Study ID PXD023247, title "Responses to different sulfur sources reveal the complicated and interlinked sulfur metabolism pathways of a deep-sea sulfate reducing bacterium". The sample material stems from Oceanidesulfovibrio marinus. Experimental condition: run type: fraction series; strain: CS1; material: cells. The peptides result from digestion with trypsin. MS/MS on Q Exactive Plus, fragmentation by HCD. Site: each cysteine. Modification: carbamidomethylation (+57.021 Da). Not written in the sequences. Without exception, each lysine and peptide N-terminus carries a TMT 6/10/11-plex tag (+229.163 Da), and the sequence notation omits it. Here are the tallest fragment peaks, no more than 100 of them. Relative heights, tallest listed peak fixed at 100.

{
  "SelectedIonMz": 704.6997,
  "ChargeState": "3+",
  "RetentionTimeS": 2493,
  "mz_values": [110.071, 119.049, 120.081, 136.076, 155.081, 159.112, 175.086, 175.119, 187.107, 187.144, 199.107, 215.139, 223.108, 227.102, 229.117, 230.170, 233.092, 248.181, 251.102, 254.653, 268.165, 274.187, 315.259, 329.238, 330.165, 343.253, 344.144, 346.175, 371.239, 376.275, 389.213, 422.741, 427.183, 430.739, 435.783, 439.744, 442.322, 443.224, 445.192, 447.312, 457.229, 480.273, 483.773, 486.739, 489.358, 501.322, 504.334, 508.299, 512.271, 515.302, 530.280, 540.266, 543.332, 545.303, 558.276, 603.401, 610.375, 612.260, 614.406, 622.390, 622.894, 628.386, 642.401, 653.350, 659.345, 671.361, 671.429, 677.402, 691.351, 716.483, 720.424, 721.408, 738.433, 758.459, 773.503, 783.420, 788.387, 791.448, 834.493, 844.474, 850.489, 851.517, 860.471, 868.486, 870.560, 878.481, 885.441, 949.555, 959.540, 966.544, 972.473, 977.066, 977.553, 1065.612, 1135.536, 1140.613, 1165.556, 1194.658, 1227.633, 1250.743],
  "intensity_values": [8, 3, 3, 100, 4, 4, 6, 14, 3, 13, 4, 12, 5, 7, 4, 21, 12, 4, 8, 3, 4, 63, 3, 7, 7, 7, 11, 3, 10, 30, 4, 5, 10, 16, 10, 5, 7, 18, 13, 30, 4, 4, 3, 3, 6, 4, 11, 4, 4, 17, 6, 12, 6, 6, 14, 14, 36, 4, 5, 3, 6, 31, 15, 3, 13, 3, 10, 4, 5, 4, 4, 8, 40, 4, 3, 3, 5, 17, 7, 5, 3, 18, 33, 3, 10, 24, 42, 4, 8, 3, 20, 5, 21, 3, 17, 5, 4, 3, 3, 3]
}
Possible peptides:
* VGELYSVYSPENGVDVR (prob. 0.99)
Elemental formula: C91[13C]4H147N22[15N]O31 | Precursor mass error: +1.6 ppm | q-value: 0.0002 | Protein match: Alkyl hydroperoxide reductase C (DQK91_16965, A0A6P1ZCI2) | Protein positions: 146-162 | Organism: Oceanidesulfovibrio marinus | Observed mass: 2111.077 Da
Assignments: 136.076 is imm Y, 274.187 is y2, 885.441 is y8, 610.375 is b4-H2O, 860.471 is b6-H2O, 628.386 is b4, 878.481 is b6, 977.553 is b7, 230.170 is cleaved tag, 972.473 is y9, 443.224 is y8++, 1135.536 is y10, 515.302 is b3, 791.448 is b5, 175.119 is y1, 659.345 is y6, 233.092 is internal YS-H2O, 251.102 is internal YS, 959.540 is b7-H2O, 329.238 is b1, 227.102 is internal PE, 545.303 is y5, 788.387 is y7, 223.108 is internal YS-CO, 1140.613 is b8, 389.213 is y3, 159.112 is internal SV-CO, 612.260 is internal PENGVD, 199.107 is internal PE-CO, 949.555 is a7, 1227.633 is b9, 486.739 is y9++, 850.489 is a6, 187.107 is internal SV
Looks chimeric with: SLALGYIDQDDALHPVR (3+), giving 371.239 is y3, 501.322 is b3, 508.299 is y4, 614.406 is b4, 671.429 is b5, 834.493 is b6, 1165.556 is y10